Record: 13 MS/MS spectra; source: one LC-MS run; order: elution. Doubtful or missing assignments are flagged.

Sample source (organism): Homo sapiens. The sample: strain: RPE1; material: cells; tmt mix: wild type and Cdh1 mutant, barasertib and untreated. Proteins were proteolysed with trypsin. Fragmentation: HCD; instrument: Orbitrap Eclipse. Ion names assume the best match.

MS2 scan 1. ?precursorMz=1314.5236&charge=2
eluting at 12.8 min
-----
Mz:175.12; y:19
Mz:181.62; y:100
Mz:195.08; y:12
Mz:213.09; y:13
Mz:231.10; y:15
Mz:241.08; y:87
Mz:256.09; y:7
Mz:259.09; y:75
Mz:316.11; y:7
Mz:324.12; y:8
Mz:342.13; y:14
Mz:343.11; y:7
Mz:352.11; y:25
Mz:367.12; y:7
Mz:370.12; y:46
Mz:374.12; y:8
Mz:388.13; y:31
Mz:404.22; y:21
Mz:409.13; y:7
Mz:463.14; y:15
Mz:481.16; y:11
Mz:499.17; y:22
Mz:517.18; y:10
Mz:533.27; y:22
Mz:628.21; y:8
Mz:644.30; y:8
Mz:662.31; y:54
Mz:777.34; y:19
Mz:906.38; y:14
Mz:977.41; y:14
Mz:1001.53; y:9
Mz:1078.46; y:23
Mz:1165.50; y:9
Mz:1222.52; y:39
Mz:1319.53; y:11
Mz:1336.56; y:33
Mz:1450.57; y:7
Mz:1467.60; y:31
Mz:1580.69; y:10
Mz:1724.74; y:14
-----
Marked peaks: 175.12 -> y1, 404.22 -> y3, 533.27 -> y4, 662.31 -> y5, 777.34 -> y6, 906.38 -> y7, 977.41 -> y8, 1078.46 -> y9, 1165.50 -> y10, 1222.52 -> y11, 1336.56 -> y12, 1467.60 -> y13, 1580.69 -> y14, 1724.74 -> y16, 259.09 -> b2, 388.13 -> b3, 517.18 -> b4, 644.30 -> y5-H2O, 1319.53 -> y12-NH3, 1450.57 -> y13-NH3, 241.08 -> b2-H2O, 370.12 -> b3-H2O, 499.17 -> b4-H2O, 628.21 -> b5-H2O, 231.10 -> a2, 316.11 -> EEG internal, 374.12 -> EDE internal
Best match: EEEEEEEGSIMNGSTAEDEEQTR (confidence 0.99)

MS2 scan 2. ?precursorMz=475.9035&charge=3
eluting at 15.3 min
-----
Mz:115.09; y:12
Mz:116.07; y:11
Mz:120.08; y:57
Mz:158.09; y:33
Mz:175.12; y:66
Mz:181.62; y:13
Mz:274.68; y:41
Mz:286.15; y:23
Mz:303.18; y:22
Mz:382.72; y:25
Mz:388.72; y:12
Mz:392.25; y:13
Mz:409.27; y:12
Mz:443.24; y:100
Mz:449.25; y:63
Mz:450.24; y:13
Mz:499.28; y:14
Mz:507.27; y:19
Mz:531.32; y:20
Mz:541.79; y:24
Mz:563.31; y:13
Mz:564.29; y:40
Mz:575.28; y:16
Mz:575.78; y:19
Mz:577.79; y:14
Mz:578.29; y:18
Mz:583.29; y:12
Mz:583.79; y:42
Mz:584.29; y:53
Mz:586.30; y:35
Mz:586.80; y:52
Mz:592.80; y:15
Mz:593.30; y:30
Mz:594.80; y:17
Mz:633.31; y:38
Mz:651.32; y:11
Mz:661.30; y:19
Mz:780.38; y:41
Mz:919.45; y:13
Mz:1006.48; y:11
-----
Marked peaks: 175.12 -> y1, 303.18 -> y3, 450.24 -> y4, 507.27 -> y5, 564.29 -> y6, 392.25 -> b1, 274.68 -> b2^2, 158.09 -> y1-NH3, 286.15 -> y3-NH3, 633.31 -> y7-H3PO4, 780.38 -> y8-H3PO4, 531.32 -> b2-NH3, 382.72 -> b4-H3PO4^2, 541.79 -> b8-H3PO4^2, 443.24 -> precursor-H3PO4^3, 120.08 -> imm F
Best match: (tmtpro)-SRFS(ph)GGFGAR (confidence 0.99)

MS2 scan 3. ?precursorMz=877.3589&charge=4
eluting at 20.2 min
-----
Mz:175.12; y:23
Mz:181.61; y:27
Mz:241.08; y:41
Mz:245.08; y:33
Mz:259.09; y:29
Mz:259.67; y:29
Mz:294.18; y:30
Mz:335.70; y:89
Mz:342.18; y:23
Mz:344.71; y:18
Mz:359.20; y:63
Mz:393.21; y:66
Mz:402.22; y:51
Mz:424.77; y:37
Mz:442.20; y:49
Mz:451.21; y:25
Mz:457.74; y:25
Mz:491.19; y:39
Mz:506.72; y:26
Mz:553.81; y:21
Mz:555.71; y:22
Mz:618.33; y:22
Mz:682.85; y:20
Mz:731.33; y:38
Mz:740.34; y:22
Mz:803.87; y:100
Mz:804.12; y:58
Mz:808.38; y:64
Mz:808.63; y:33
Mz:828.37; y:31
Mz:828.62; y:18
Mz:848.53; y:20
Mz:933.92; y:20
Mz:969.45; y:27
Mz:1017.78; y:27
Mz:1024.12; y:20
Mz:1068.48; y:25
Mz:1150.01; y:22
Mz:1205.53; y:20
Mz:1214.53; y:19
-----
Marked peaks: 175.12 -> y1, 359.20 -> y3, 848.53 -> y5, 424.77 -> y5^2, 553.81 -> y7^2, 618.33 -> y8^2, 682.85 -> y9^2, 933.92 -> y13^2, 969.45 -> y14^2, 259.67 -> b2^2, 491.19 -> b5^2, 555.71 -> b6^2, 342.18 -> y3-NH3, 1068.48 -> y16-H3PO4^2, 1150.01 -> y17-H3PO4^2, 1214.53 -> y18-H3PO4^2, 294.18 -> b3-H3PO4^2, 442.20 -> b5-H3PO4^2, 506.72 -> b6-H3PO4^2
Best match: (tmtpro)-GRS(ph)T(ph)DEYS(ph)EADEEEEEEEGK(tmtpro)PSR (confidence 0.85) or (tmtpro)-GRS(ph)T(ph)DEY(ph)SEADEEEEEEEGK(tmtpro)PSR (confidence 0.15)
The doubt is over which residue is modified.

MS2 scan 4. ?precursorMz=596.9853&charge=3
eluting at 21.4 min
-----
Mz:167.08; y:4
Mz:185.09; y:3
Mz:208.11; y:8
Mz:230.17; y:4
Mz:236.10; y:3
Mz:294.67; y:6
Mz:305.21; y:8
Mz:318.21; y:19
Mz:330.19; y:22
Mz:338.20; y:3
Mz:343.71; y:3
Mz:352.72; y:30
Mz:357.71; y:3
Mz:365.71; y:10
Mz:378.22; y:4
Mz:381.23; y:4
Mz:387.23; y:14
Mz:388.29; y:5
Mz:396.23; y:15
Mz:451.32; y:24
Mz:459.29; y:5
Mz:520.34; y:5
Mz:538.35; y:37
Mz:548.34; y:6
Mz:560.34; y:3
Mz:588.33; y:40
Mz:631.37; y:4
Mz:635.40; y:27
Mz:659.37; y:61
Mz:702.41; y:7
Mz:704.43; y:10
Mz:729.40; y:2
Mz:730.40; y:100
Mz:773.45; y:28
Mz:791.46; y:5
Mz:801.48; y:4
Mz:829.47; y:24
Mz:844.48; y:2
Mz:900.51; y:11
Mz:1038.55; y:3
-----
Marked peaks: 451.32 -> y1, 538.35 -> y2, 635.40 -> y3, 318.21 -> y3^2, 459.29 -> b2, 588.33 -> b3, 659.37 -> b4, 730.40 -> b5, 829.47 -> b6, 900.51 -> b7, 520.34 -> y2-H2O, 704.43 -> y4-H3PO4, 352.72 -> y4-H3PO4^2, 791.46 -> y5-H3PO4, 396.23 -> y5-H3PO4^2, 560.34 -> a3, 631.37 -> a4, 702.41 -> a5, 801.48 -> a6, 167.08 -> PS-H2O internal, 185.09 -> PS internal, 305.21 -> whole tag
Best match: (tmtpro)-PGEAAVASS(ph)PSK(tmtpro) (confidence 0.95)

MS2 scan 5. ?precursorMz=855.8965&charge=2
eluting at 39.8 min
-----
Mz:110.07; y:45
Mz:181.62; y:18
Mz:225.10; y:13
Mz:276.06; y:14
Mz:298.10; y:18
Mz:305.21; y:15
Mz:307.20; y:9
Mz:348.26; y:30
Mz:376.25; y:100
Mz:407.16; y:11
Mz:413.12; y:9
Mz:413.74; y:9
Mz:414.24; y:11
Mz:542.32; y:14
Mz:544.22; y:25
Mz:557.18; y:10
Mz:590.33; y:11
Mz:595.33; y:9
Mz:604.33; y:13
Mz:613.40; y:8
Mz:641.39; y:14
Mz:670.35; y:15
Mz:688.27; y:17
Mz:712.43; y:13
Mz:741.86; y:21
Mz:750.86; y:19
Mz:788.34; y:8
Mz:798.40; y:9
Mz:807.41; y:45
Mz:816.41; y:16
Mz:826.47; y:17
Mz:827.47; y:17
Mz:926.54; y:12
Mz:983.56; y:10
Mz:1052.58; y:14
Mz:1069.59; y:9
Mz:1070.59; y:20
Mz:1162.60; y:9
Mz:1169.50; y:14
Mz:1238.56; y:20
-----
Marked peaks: 407.16 -> y3, 544.22 -> y4, 688.27 -> y6, 376.25 -> b1, 542.32 -> b3-H3PO4, 641.39 -> b4-H3PO4, 712.43 -> b5-H3PO4, 826.47 -> b6-H3PO4, 1069.59 -> b9-H3PO4, 348.26 -> a1, 225.10 -> SH internal, 276.06 -> C(cam)D internal, 298.10 -> HC(cam) internal, 413.12 -> HC(cam)D internal, 110.07 -> imm H, 305.21 -> whole tag, 827.47 -> b6-H3PO4 isotope
Best match: (tmtpro)-APS(ph)VANVGSHC(cam)DL (confidence 0.99)

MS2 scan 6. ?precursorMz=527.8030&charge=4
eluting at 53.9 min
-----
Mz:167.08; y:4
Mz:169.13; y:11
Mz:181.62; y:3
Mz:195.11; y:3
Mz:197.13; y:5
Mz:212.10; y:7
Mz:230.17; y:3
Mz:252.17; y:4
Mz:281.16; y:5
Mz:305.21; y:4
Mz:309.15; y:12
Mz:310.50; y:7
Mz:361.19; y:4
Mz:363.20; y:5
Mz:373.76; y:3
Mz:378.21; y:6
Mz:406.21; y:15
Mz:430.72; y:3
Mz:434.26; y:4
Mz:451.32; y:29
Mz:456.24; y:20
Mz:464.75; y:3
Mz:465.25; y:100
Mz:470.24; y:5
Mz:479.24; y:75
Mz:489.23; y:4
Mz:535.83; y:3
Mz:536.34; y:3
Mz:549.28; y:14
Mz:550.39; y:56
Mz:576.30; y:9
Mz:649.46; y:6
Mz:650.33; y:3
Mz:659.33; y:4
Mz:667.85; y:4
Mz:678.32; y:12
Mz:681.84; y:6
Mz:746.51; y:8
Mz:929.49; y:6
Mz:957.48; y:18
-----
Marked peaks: 451.32 -> y1, 550.39 -> y2, 649.46 -> y3, 746.51 -> y4, 373.76 -> y4^2, 434.26 -> b1, 549.28 -> b2, 678.32 -> b3, 957.48 -> b6, 650.33 -> a3, 929.49 -> a6, 309.15 -> PPN internal, 361.19 -> S(-h2o)PPP internal, 406.21 -> PPPN internal, 305.21 -> whole tag
Best match: (tmtpro)-EDEIS(-h2o)PPPPNPVVK(tmtpro) (confidence 0.85) or none of these (confidence 0.15)

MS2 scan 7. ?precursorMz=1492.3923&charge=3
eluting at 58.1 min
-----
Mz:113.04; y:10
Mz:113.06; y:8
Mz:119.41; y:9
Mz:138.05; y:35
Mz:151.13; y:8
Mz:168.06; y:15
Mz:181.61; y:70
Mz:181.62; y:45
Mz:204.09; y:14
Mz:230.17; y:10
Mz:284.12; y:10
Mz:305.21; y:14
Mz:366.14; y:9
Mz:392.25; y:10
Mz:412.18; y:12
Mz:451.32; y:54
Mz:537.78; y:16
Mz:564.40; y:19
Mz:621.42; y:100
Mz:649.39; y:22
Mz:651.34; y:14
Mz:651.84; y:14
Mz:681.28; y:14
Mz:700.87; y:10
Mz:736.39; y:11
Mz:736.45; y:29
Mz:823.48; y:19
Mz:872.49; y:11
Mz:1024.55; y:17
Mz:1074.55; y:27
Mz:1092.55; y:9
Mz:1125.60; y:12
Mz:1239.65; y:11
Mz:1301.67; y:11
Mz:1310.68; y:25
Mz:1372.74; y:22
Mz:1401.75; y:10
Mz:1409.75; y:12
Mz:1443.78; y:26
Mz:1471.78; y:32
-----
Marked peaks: 451.32 -> y1, 564.40 -> y2, 621.42 -> y3, 736.45 -> y4, 823.48 -> y5, 1024.55 -> y7, 1125.60 -> y8, 1239.65 -> y9, 1310.68 -> y10, 1409.75 -> y11, 392.25 -> b1, 649.39 -> b3, 1092.55 -> b8, 872.49 -> b6-H2O, 1074.55 -> b8-H2O, 537.78 -> b8-H2O^2, 1301.67 -> b10-H2O, 651.34 -> b10-H2O^2, 700.87 -> b11-H2O^2, 1471.78 -> b12-H2O, 736.39 -> b12-H2O^2, 284.12 -> PGE internal, 412.18 -> PGEQ internal, 305.21 -> whole tag, 651.84 -> b10-H2O^2 isotope
Best match: (tmtpro)-STRPGSSDINVAPGEQGPDQEET(ph)NTLVANTSNSN(deam)GLK(tmtpro) as its M+1 isotope (confidence 0.90)

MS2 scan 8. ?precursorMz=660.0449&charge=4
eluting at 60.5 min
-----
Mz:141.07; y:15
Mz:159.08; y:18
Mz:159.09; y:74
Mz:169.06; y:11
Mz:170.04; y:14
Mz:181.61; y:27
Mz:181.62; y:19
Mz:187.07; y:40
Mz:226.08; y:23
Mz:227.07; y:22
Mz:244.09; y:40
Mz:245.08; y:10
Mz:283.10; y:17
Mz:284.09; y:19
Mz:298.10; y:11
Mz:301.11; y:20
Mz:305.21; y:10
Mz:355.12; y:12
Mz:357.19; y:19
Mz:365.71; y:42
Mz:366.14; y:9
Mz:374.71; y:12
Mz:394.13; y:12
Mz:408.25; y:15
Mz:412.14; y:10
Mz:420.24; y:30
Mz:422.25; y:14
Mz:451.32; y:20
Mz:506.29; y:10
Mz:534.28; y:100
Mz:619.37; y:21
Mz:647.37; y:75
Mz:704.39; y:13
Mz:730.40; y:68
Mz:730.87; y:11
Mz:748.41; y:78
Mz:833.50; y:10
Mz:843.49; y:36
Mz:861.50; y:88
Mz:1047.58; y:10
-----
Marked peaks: 244.09 -> y2, 301.11 -> y3, 420.24 -> b1, 534.28 -> b2, 647.37 -> b3, 748.41 -> b4, 861.50 -> b5, 1047.58 -> b6, 226.08 -> y2-H2O, 227.07 -> y2-NH3, 283.10 -> y3-H2O, 284.09 -> y3-NH3, 412.14 -> y4-H2O, 730.40 -> b4-H2O, 843.49 -> b5-H2O, 506.29 -> a2, 619.37 -> a3, 833.50 -> a5, 141.07 -> GE(-h2o)-CO internal, 159.08 -> EG-CO internal, 169.06 -> GE(-h2o) internal, 187.07 -> EG internal, 245.08 -> DE internal, 298.10 -> EGE(-h2o) internal, 355.12 -> GEGE(-h2o) internal, 159.09 -> imm W, 305.21 -> whole tag
Best match: (tmtpro)-DNLTLWTSENQGDEGDAGEGE(-h2o)N (confidence 0.40) or none of these (confidence 0.60)

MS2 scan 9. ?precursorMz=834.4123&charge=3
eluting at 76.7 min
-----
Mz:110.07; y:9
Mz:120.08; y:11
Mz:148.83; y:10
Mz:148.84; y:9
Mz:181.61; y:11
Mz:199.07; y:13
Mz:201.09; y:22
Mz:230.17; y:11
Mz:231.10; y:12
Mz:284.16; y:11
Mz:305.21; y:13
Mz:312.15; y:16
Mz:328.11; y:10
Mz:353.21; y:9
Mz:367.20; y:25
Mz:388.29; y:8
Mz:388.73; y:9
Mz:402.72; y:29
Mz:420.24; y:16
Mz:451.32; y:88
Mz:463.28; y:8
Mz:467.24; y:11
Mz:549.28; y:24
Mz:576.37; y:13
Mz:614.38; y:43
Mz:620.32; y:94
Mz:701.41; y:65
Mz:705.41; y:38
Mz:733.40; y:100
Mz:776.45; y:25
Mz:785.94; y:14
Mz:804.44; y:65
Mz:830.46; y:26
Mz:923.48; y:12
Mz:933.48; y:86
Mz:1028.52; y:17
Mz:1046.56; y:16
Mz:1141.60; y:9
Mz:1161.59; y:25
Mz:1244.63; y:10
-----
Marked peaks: 451.32 -> y1, 614.38 -> y2, 701.41 -> y3, 830.46 -> y4, 420.24 -> b1, 549.28 -> b2, 620.32 -> b3, 733.40 -> b4, 804.44 -> b5, 933.48 -> b6, 1046.56 -> b7, 1161.59 -> b8, 1028.52 -> y6-H3PO4, 1141.60 -> y7-H3PO4, 1244.63 -> b9-H2O, 705.41 -> a4, 776.45 -> a5, 201.09 -> EA internal, 305.21 -> whole tag
Best match: (tmtpro)-DEAIAELDTLS(ph)EESYK(tmtpro) (confidence 0.98)

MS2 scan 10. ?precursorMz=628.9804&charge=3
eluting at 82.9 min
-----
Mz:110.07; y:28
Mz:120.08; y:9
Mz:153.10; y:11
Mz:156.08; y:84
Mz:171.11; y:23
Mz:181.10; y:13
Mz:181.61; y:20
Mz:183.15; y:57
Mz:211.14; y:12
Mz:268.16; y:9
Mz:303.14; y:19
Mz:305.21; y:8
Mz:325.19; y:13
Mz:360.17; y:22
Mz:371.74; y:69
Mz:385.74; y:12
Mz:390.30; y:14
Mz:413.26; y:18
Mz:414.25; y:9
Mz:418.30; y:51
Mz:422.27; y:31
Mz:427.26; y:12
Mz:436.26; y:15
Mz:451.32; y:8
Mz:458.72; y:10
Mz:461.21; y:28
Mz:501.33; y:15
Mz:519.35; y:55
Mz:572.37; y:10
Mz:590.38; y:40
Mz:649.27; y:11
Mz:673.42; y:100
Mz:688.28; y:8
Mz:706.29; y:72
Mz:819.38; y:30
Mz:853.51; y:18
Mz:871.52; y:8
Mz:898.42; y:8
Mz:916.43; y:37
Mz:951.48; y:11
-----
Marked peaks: 156.08 -> y1, 303.14 -> y2, 360.17 -> y3, 461.21 -> y4, 649.27 -> y6, 706.29 -> y7, 819.38 -> y8, 916.43 -> y9, 458.72 -> y9^2, 418.30 -> b1, 519.35 -> b2, 590.38 -> b3, 688.28 -> y7-H2O, 898.42 -> y9-H2O, 501.33 -> b2-H2O, 572.37 -> b3-H2O, 673.42 -> b4-H3PO4, 871.52 -> b6-H3PO4, 951.48 -> b6-H2O, 390.30 -> a1, 171.11 -> LG internal, 183.15 -> PL-CO internal, 211.14 -> PL internal, 268.16 -> PLG internal, 325.19 -> PLGG internal, 110.07 -> imm H, 120.08 -> imm F, 305.21 -> whole tag
Best match: (tmtpro)-LTAT(ph)PTPLGGMTGFH (confidence 0.98)

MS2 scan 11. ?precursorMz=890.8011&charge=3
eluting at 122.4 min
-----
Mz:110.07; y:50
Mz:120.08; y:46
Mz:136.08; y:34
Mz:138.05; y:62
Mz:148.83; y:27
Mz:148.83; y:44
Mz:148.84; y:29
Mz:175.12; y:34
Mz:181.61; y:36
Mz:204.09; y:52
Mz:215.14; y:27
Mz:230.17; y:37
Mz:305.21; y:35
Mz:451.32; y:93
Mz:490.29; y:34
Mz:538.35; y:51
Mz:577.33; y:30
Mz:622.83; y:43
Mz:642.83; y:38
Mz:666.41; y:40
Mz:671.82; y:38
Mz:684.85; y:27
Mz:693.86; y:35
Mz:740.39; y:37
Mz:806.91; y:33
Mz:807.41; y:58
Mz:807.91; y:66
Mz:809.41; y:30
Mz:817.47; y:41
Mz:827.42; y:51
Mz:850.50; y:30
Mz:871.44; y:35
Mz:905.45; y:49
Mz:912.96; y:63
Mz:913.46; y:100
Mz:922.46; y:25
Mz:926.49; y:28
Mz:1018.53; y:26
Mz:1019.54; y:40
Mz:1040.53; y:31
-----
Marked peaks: none made
Best match: no confident match

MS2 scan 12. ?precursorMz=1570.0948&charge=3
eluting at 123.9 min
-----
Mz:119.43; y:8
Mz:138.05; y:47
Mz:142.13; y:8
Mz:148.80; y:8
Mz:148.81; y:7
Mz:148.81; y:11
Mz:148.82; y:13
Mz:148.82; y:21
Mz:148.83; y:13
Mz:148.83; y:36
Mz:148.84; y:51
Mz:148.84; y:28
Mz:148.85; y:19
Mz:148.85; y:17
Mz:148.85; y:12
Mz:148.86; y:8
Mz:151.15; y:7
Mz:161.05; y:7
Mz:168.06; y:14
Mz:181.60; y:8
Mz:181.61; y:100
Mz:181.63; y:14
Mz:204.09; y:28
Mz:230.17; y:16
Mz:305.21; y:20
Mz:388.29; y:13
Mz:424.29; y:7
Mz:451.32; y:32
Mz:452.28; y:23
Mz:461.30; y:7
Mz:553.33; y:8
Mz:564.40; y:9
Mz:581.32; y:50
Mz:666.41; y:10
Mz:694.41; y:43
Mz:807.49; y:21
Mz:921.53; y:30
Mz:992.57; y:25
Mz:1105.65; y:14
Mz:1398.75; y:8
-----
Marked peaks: 451.32 -> y1, 564.40 -> y2, 452.28 -> b1, 581.32 -> b2, 694.41 -> b3, 807.49 -> b4, 921.53 -> b5, 992.57 -> b6, 1105.65 -> b7, 424.29 -> a1, 553.33 -> a2, 666.41 -> a3, 305.21 -> whole tag
Best match: (tmtpro)-FEIINAIYEPTEEEC(cam)EWK(tmtpro)PDEEDEIS(ph)EELK(tmtpro) as its M+2 isotope (confidence 0.80) or (tmtpro)-FEIINAIY(ph)EPTEEEC(cam)EWK(tmtpro)PDEEDEISEELK(tmtpro) as its M+2 isotope (confidence 0.05) or none of these (confidence 0.15)
The doubt is over which residue is modified.

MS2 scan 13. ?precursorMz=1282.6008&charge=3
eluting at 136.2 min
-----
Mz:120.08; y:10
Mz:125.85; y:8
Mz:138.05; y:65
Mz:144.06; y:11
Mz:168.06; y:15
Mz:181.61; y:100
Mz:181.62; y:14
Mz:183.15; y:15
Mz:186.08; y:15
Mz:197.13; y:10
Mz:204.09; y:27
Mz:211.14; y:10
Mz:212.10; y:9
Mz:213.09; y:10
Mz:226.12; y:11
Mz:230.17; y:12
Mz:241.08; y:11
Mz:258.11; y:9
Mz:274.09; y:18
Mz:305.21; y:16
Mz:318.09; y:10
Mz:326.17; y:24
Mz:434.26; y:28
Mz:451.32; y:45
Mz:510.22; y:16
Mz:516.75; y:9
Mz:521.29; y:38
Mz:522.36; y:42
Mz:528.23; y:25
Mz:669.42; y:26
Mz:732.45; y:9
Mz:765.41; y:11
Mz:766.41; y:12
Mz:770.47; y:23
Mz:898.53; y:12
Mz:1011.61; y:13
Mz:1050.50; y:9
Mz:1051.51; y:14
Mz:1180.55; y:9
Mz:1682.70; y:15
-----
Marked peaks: 451.32 -> y1, 522.36 -> y2, 669.42 -> y3, 770.47 -> y4, 898.53 -> y5, 1011.61 -> y6, 434.26 -> b1, 521.29 -> b2, 765.41 -> b4, 1050.50 -> b7-H3PO4, 318.09 -> DSD internal, 326.17 -> PLD internal, 528.23 -> PLDSD internal, 120.08 -> imm F, 305.21 -> whole tag, 766.41 -> b4 isotope, 1051.51 -> b7-H3PO4 isotope
Best match: (tmtpro)-ESPFS(ph)SEEEEEDVPLDSDVEQALQTFAK(tmtpro) as its M+2 isotope (confidence 0.55) or (tmtpro)-ESPFSS(ph)EEEEEDVPLDSDVEQALQTFAK(tmtpro) as its M+2 isotope (confidence 0.30) or none of these (confidence 0.15)
The doubt is over which residue is modified.